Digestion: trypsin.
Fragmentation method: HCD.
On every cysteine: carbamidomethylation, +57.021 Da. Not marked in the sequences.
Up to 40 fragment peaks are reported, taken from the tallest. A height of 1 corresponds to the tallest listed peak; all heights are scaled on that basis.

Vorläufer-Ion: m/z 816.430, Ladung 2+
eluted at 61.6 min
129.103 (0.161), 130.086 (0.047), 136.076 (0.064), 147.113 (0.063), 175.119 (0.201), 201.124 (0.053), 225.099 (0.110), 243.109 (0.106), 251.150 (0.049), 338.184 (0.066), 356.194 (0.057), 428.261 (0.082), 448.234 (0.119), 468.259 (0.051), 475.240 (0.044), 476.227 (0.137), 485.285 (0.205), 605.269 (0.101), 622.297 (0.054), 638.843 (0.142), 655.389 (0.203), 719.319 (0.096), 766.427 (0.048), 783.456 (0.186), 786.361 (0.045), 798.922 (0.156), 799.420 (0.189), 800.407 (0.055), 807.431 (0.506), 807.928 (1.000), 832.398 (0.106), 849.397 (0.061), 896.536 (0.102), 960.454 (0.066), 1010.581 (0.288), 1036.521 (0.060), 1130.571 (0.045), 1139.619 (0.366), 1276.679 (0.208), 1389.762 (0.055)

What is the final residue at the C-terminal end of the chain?
It is arginine (R).

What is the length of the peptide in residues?
15 residues.

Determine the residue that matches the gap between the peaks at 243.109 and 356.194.
It works out to 113.085, which fits leucine or isoleucine (L/I) (residue mass 113.084).

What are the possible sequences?
QNLHENLQGLGPGVR, probability 99%

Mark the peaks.
175.119 (y1); 428.261 (y4); 485.285 (y5); 655.389 (y7); 783.456 (y8); 896.536 (y9); 1010.581 (y10); 1139.619 (y11); 1276.679 (y12); 638.843 (y12^2+); 1389.762 (y13); 243.109 (b2); 356.194 (b3); 622.297 (b5); 468.259 (y5-NH3); 766.427 (y8-NH3); 225.099 (b2-H2O); 338.184 (b3-H2O); 475.240 (b4-H2O); 476.227 (b4-NH3); 605.269 (b5-NH3); 719.319 (b6-NH3); 832.398 (b7-NH3); 960.454 (b8-NH3); 1130.571 (b10-NH3); 807.431 (parent-H2O^2+); 807.928 (parent-NH3^2+); 251.150 (internal LH)

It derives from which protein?
Paladin (PALD1, Q9ULE6), residues 186 to 200.